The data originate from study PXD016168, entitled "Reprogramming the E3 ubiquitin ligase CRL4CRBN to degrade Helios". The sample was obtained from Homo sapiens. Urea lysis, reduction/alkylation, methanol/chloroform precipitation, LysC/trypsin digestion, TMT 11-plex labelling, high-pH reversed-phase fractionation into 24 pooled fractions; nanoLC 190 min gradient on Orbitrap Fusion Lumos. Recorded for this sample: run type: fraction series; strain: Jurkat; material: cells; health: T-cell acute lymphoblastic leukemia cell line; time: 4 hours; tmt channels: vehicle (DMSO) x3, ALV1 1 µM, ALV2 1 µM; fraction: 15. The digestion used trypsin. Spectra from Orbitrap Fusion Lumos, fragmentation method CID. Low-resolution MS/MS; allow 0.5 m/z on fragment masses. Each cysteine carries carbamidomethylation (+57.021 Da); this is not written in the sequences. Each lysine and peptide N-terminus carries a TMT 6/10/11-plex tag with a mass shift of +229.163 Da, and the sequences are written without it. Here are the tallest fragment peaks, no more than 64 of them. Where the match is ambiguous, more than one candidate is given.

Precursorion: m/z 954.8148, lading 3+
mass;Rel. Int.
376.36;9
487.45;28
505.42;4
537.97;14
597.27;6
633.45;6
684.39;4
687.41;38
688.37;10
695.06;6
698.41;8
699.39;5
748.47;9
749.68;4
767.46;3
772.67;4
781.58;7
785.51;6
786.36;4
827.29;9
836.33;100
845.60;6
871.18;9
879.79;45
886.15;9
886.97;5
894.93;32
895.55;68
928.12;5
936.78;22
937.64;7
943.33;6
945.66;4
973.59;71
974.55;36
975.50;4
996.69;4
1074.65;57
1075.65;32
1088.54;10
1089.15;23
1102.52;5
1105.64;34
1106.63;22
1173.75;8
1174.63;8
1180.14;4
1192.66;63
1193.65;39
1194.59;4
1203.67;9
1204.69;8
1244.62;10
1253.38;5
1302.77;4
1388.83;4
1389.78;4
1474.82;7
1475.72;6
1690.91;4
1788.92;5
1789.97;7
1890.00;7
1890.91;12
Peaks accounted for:
- 376.36: y1
- 505.42: y2
- 633.45: y3
- 748.47: y4
- 973.59: y6
- 1074.65: y7
- 537.97: y7^2
- 1173.75: y8
- 1388.83: y10
- 695.06: y10^2
- 836.33: y13^2
- 879.79: y14^2
- 996.69: y16^2
- 1253.38: y22^2
- 687.41: b5
- 1105.64: b9
- 1192.66: b10
- 1474.82: b13
- 781.58: b14^2
- 845.60: b15^2
- 1788.92: b16
- 894.93: b16^2
- 1890.00: b17
- 945.66: b17^2
- 767.46: b6-NH3
- 1174.63: b10-H2O
- 772.67: b14-H2O^2
- 886.15: b16-H2O^2
- 936.78: b17-H2O^2
- 487.45: y6^2 or y2-H2O
- 1088.54: y18^2 or b9-NH3
- 688.37: b5 M+1
- 974.55: y6 M+1
- 1075.65: y7 M+1
- 1106.63: b9 M+1
- 1193.65: b10 M+1
- 1475.72: b13 M+1
- 1789.97: b16 M+1
Peptide call: QGGSQPSSFSPGQSQVTPQDQEK [0.99]
Modifications: only the fixed ones | Elemental formula: C115[13C]8H194N32[15N]2O44 | Calculated monoisotopic mass: 2861.4197 Da | Share of listed intensity explained: 77% | Backbone bonds with an ion: 14 of 22 | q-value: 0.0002 | From protein: Cleavage stimulation factor subunit 2 tau variant (CSTF2T, Q9H0L4) | Residues: 554-576 | Taxon: Homo sapiens